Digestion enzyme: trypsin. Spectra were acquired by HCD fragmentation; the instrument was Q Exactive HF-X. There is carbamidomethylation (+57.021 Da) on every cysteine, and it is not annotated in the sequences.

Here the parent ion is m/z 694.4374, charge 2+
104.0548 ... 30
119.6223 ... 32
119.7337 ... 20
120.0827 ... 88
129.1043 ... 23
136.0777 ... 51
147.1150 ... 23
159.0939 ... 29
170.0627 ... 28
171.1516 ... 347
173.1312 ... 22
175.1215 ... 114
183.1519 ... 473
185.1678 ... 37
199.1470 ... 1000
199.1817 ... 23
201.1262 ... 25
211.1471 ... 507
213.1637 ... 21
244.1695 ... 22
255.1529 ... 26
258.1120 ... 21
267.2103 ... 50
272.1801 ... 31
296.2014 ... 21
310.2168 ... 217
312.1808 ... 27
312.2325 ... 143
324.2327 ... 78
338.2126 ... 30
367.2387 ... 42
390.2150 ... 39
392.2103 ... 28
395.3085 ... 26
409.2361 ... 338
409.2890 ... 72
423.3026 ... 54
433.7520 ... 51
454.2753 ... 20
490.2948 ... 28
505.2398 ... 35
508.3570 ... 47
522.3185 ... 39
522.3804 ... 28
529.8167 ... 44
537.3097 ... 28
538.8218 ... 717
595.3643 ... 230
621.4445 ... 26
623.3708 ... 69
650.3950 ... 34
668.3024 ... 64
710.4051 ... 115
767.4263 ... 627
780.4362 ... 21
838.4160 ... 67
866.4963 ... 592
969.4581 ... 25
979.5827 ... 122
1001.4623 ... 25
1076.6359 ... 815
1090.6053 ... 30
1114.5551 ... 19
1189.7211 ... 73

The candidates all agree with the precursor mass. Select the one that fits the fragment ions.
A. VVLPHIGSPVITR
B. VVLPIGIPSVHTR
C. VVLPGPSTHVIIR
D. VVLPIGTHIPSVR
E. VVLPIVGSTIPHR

Final answer: E, VVLPIVGSTIPHR.

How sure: 0.99
Ions assigned: 171.15 (a2), 175.12 (y1), 183.15 (int(LP-CO)), 185.17 (int(VL-CO)), 199.15 (b2), 211.15 (int(LP)), 213.16 (int(VL)), 310.22 (int(VLP)), 312.18 (y2), 312.23 (b3), 324.23 (int(LPI)), 367.24 (int(PIVG)), 392.21 (y3-NH3), 409.24 (y3), 409.29 (b4), 423.30 (int(VLPI)), 433.75 (y8++), 454.28 (int(PIVGS)), 490.29 (y9++), 522.32 (y4), 529.82 (y10-H2O++), 538.82 (y10++), 595.36 (y11++), 621.44 (b6), 623.37 (y5), 710.41 (y6), 767.43 (y7), 866.50 (y8), 979.58 (y9), 1076.64 (y10), 1189.72 (y11)